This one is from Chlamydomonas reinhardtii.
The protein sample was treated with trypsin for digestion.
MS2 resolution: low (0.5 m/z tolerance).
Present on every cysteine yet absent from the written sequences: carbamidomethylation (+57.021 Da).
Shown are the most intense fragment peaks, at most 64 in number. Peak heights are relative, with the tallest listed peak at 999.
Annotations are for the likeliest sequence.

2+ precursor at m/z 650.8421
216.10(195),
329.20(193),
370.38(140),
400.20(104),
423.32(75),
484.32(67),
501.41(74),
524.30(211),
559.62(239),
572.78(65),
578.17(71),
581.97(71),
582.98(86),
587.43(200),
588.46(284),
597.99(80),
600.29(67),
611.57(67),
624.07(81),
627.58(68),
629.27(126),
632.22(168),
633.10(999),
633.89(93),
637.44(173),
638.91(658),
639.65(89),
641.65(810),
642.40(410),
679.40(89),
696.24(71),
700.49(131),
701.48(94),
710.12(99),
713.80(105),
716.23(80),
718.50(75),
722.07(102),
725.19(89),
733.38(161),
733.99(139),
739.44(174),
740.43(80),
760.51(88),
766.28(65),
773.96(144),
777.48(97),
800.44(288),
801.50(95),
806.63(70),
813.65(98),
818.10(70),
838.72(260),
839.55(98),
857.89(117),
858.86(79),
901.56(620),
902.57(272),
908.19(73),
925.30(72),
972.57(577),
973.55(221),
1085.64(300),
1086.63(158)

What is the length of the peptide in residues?
11 residues.

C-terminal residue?
Lysine, written K.

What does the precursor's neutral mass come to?
Computed: 1299.670 Da. Method: (m/z − 1.00728) × 2.

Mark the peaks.
216.10 (b2), 329.20 (b3), 400.20 (b4), 423.32 (y3), 484.32 (b5-NH3), 501.41 (b5), 524.30 (y4), 600.29 (y10++), 637.44 (y5), 641.65 (p-H2O++), 760.51 (b7-NH3), 777.48 (b7), 800.44 (y6), 801.50 (y6 M+1), 901.56 (y7), 902.57 (y7 M+1), 972.57 (y8), 973.55 (y8 M+1), 1085.64 (y9), 1086.63 (y9 M+1)

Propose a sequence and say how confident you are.
1. TNLATYITEFK, near certain

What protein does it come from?
Glycoside-hydrolase family GH114 TIM-barrel domain-containing protein (CHLRE_06g307650v5, A0A2K3DRG0), residues 91 to 101.

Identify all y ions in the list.
y3, y4, y5, y6, y7, y8, y9 and y10.